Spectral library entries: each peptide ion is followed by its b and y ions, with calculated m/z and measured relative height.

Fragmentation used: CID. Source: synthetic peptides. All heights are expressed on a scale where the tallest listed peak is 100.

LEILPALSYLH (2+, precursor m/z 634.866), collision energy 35
mass=243.134; relInt=8.0; id=b2,
mass=356.218; relInt=29.0; id=b3,
mass=400.719; relInt=6.0; id=y7(2+),
mass=432.224; relInt=3.0; id=y3,
mass=469.302; relInt=30.0; id=b4,
mass=519.256; relInt=9.0; id=y4,
mass=566.355; relInt=1.0; id=b5,
mass=578.324; relInt=2.0; id=y10(2+),
mass=703.377; relInt=2.0; id=y6,
mass=750.476; relInt=7.0; id=b7,
mass=800.430; relInt=100.0; id=y7,
mass=837.508; relInt=3.0; id=b8,
mass=913.514; relInt=16.0; id=y8,
mass=1026.598; relInt=7.0; id=y9

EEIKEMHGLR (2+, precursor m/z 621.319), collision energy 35
mass=259.092; relInt=5.9; id=b2,
mass=345.224; relInt=17.7; id=y3,
mass=435.734; relInt=23.5; id=y7(2+),
mass=482.283; relInt=17.7; id=y4,
mass=492.276; relInt=100.0; id=y8(2+),
mass=556.798; relInt=17.7; id=y9(2+),
mass=613.324; relInt=52.9; id=y5,
mass=742.366; relInt=70.6; id=y6,
mass=870.461; relInt=29.4; id=y7,
mass=897.413; relInt=5.9; id=b7,
mass=983.545; relInt=5.9; id=y8,
mass=1067.519; relInt=5.9; id=b9

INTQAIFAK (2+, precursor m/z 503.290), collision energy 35
mass=147.113; relInt=5.6; id=y1,
mass=218.150; relInt=5.6; id=y2,
mass=228.134; relInt=44.4; id=b2,
mass=329.182; relInt=16.7; id=b3,
mass=365.218; relInt=44.4; id=y3,
mass=389.727; relInt=16.7; id=y7(2+),
mass=446.748; relInt=16.7; id=y8(2+),
mass=457.241; relInt=11.1; id=b4,
mass=478.302; relInt=22.2; id=y4,
mass=528.278; relInt=11.1; id=b5,
mass=549.340; relInt=33.3; id=y5,
mass=641.362; relInt=16.7; id=b6,
mass=677.398; relInt=22.2; id=y6,
mass=778.446; relInt=100.0; id=y7,
mass=859.467; relInt=22.2; id=b8,
mass=892.489; relInt=11.1; id=y8

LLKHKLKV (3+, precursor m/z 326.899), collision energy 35
mass=118.086; relInt=1.0; id=y1,
mass=227.175; relInt=8.0; id=b2,
mass=244.184; relInt=8.0; id=y4(2+),
mass=246.181; relInt=1.0; id=y2,
mass=246.668; relInt=3.0; id=b4(2+),
mass=310.716; relInt=7.0; id=b5(2+),
mass=312.713; relInt=17.0; id=y5(2+),
mass=355.270; relInt=1.0; id=b3,
mass=359.265; relInt=8.0; id=y3,
mass=376.761; relInt=76.0; id=y6(2+),
mass=431.305; relInt=18.0; id=b7(2+),
mass=433.303; relInt=100.0; id=y7(2+),
mass=487.360; relInt=5.0; id=y4,
mass=492.329; relInt=1.0; id=b4,
mass=624.419; relInt=11.0; id=y5

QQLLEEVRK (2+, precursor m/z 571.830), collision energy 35
mass=257.124; relInt=14.0; id=b2,
mass=303.214; relInt=17.0; id=y2,
mass=330.687; relInt=2.0; id=y5(2+),
mass=370.208; relInt=10.0; id=b3,
mass=387.229; relInt=6.0; id=y6(2+),
mass=402.282; relInt=30.0; id=y3,
mass=443.771; relInt=14.0; id=y7(2+),
mass=483.293; relInt=6.0; id=b4,
mass=498.777; relInt=35.0; id=b8(2+),
mass=507.801; relInt=11.0; id=y8(2+),
mass=531.325; relInt=45.0; id=y4,
mass=612.335; relInt=7.0; id=b5,
mass=660.367; relInt=46.0; id=y5,
mass=741.378; relInt=8.0; id=b6,
mass=773.452; relInt=27.0; id=y6,
mass=840.446; relInt=100.0; id=b7,
mass=886.536; relInt=49.0; id=y7,
mass=996.547; relInt=15.0; id=b8,
mass=1014.594; relInt=5.0; id=y8

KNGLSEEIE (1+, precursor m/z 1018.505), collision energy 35
mass=413.251; relInt=3.0; id=b4,
mass=500.283; relInt=4.0; id=b5,
mass=606.262; relInt=2.0; id=y5,
mass=629.325; relInt=17.0; id=b6,
mass=758.368; relInt=34.0; id=b7,
mass=776.367; relInt=5.0; id=y7,
mass=871.452; relInt=100.0; id=b8,
mass=890.410; relInt=12.0; id=y8

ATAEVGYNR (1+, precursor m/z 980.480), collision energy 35
mass=373.172; relInt=5.0; id=b4,
mass=452.225; relInt=3.0; id=y3,
mass=472.240; relInt=2.0; id=b5,
mass=509.247; relInt=7.0; id=y4,
mass=529.262; relInt=3.0; id=b6,
mass=608.315; relInt=100.0; id=y5,
mass=692.325; relInt=2.0; id=b7,
mass=737.358; relInt=3.0; id=y6,
mass=806.368; relInt=1.0; id=b8,
mass=808.395; relInt=9.0; id=y7,
mass=909.442; relInt=3.0; id=y8

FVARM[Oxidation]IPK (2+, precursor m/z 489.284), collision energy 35
mass=244.166; relInt=62.5; id=y2,
mass=247.144; relInt=8.3; id=b2,
mass=366.215; relInt=8.3; id=y6(2+),
mass=367.705; relInt=4.2; id=b6(2+),
mass=415.749; relInt=4.2; id=y7(2+),
mass=416.231; relInt=12.5; id=b7(2+),
mass=474.282; relInt=4.2; id=b4,
mass=621.318; relInt=8.3; id=b5,
mass=731.423; relInt=20.8; id=y6,
mass=734.402; relInt=100.0; id=b6

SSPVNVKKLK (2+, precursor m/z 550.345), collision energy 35
mass=175.071; relInt=1.0; id=b2,
mass=260.197; relInt=3.0; id=y2,
mass=356.703; relInt=2.0; id=b7(2+),
mass=365.253; relInt=2.0; id=y6(2+),
mass=371.193; relInt=2.0; id=b4,
mass=388.292; relInt=5.0; id=y3,
mass=463.313; relInt=100.0; id=y8(2+),
mass=477.293; relInt=3.0; id=b9(2+),
mass=506.829; relInt=7.0; id=y9(2+),
mass=516.387; relInt=5.0; id=y4,
mass=584.304; relInt=3.0; id=b6,
mass=615.455; relInt=3.0; id=y5,
mass=712.399; relInt=3.0; id=b7,
mass=729.498; relInt=12.0; id=y6,
mass=828.567; relInt=3.0; id=y7,
mass=840.494; relInt=4.0; id=b8,
mass=925.619; relInt=8.0; id=y8,
mass=953.578; relInt=8.0; id=b9

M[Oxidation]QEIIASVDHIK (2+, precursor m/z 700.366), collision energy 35
mass=260.197; relInt=2.3; id=y2,
mass=276.101; relInt=18.6; id=b2,
mass=397.256; relInt=11.6; id=y3,
mass=405.144; relInt=39.5; id=b3,
mass=512.283; relInt=20.9; id=y4,
mass=518.228; relInt=51.2; id=b4,
mass=562.819; relInt=7.0; id=y10(2+),
mass=570.771; relInt=9.3; id=b10(2+),
mass=611.351; relInt=14.0; id=y5,
mass=626.848; relInt=4.7; id=y11(2+),
mass=627.313; relInt=9.3; id=b11(2+),
mass=631.312; relInt=20.9; id=b5,
mass=769.420; relInt=86.0; id=y7,
mass=789.381; relInt=4.7; id=b7,
mass=882.504; relInt=100.0; id=y8,
mass=888.450; relInt=4.7; id=b8,
mass=995.588; relInt=48.8; id=y9,
mass=1003.477; relInt=4.7; id=b9,
mass=1124.631; relInt=34.9; id=y10,
mass=1140.535; relInt=7.0; id=b10,
mass=1252.690; relInt=7.0; id=y11,
mass=1253.620; relInt=11.6; id=b11

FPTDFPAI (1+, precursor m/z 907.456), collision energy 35
mass=300.192; relInt=8.0; id=y3,
mass=346.176; relInt=4.0; id=b3,
mass=447.260; relInt=13.0; id=y4,
mass=461.203; relInt=25.0; id=b4,
mass=562.287; relInt=9.0; id=y5,
mass=608.271; relInt=100.0; id=b5,
mass=705.324; relInt=5.0; id=b6,
mass=760.388; relInt=6.0; id=y7,
mass=776.361; relInt=28.0; id=b7

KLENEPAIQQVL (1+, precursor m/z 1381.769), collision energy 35
mass=614.314; relInt=7.0; id=b5,
mass=711.367; relInt=2.0; id=b6,
mass=768.461; relInt=33.0; id=y7,
mass=782.404; relInt=10.0; id=b7,
mass=895.488; relInt=44.0; id=b8,
mass=897.504; relInt=2.0; id=y8,
mass=1011.547; relInt=3.0; id=y9,
mass=1023.547; relInt=26.0; id=b9,
mass=1140.589; relInt=1.0; id=y10,
mass=1151.605; relInt=29.0; id=b10,
mass=1250.674; relInt=100.0; id=b11,
mass=1253.674; relInt=3.0; id=y11